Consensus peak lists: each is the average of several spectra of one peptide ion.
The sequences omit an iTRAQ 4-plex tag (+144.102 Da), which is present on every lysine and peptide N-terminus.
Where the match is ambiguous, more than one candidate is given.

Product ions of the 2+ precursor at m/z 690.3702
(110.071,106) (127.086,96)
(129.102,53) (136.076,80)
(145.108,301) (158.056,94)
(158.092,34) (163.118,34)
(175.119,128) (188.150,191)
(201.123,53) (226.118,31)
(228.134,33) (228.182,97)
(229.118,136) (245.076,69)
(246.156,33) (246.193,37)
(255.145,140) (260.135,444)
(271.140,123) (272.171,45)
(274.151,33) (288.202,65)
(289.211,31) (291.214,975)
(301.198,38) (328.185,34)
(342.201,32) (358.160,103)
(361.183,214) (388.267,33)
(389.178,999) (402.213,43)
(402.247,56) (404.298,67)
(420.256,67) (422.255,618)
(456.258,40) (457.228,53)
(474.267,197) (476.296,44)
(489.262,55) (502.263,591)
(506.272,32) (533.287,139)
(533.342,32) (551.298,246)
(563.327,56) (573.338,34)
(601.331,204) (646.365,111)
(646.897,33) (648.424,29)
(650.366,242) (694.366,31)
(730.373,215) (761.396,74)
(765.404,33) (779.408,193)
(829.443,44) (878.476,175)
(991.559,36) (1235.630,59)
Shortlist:
- DEIVEVEMK, 99%
Mods: only the fixed ones
Backbone bonds with an ion: 8 of 8
Residues the ladder does not order: none
Fragment ions: cleaved tag 145.108; int. VE-28 201.123; int. VE 229.118; b1 260.135; y1 291.214; int. VEV 328.185; int. EIV 342.201; int. EVE 358.160; a2 361.183; b2 389.178; y2 422.255; int. VEVE 457.228; a3 474.267; b3 502.263; y3-18 533.287; y3 551.298; a4 573.338; b4 601.331; y4 650.366; b5 730.373; y5-18 761.396; y5 779.408; b6 829.443; y6 878.476; y7 991.559

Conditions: This sample is of Plasmodium falciparum origin. Fragmentation by HCD.